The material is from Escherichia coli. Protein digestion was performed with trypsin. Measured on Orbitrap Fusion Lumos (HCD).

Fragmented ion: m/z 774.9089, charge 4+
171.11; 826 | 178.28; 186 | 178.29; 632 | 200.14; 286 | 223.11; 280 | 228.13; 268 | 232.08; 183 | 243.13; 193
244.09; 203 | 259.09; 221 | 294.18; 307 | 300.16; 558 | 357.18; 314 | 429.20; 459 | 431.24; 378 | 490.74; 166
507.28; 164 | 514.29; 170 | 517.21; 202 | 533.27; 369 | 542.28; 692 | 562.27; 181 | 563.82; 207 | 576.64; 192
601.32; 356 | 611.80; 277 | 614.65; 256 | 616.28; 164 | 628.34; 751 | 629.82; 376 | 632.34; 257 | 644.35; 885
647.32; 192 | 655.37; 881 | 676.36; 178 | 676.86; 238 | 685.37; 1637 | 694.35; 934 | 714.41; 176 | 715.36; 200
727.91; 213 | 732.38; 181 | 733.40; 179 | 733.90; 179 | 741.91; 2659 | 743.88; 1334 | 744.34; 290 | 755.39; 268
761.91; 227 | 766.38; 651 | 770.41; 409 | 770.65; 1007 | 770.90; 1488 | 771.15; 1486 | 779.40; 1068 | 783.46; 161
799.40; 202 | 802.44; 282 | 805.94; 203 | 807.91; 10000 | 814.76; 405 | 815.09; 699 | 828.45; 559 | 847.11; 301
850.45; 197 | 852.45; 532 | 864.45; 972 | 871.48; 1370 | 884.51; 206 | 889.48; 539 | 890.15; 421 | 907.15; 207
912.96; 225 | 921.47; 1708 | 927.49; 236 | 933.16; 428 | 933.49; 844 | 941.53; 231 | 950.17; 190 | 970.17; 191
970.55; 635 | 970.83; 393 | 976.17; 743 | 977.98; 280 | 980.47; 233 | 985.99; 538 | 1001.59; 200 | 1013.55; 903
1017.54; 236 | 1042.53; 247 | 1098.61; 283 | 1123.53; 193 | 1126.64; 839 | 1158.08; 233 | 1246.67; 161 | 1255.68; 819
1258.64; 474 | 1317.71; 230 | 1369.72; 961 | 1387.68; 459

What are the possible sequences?
#1 GLEELLKTELENLGAVEC(cam)QVVQGGVHFK - near certain, 99%

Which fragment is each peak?
b2 at 171.11; int(NL-CO) at 200.14; int(NL) at 228.13; int(LE) at 243.13; int(EN) at 244.09; int(EE) at 259.09; y2 at 294.18; b3 at 300.16; int(LEN) at 357.18; b4 at 429.20; y3 at 431.24; b9++ at 507.28; a5 at 514.29; int(VEC(cam)Q) at 517.21; b5 at 542.28; b10++ at 563.82; y16+++ at 576.64; y17+++ at 614.65; b11++ at 628.34; y11++ at 629.82; y6 at 644.35; b6 at 655.37; b12-H2O++ at 676.36; b12-NH3++ at 676.86; b12++ at 685.37; y12++ at 694.35; y26++++ at 732.38; b13-NH3++ at 733.40; b13-NH3++ iso1 at 733.90; b13++ at 741.91; y13++ at 743.88; y7-NH3 at 755.39; b14-NH3++ at 761.91; b14++ at 770.41; precursor-NH3++++ at 770.65; precursor-NH3++++ iso1 at 770.90; precursor-NH3++++ iso2 at 771.15; y14++ at 779.40; b7 at 783.46; y15-NH3++ at 799.40; b15++ at 805.94; y15++ at 807.91; y22+++ at 814.76; y22+++ iso1 at 815.09; y23+++ at 852.45; y16++ at 864.45; y8 at 871.48; b8 at 884.51; y24+++ at 890.15; y17-NH3++ at 912.96; y17++ at 921.47; y25+++ at 933.16; y25+++ iso1 at 933.49; y9 at 970.55; y26+++ at 976.17; y18++ at 985.99; b9 at 1013.55; y19++ at 1042.53; y10 at 1098.61; b10 at 1126.64; b11 at 1255.68; y11 at 1258.64; b12 at 1369.72; y12 at 1387.68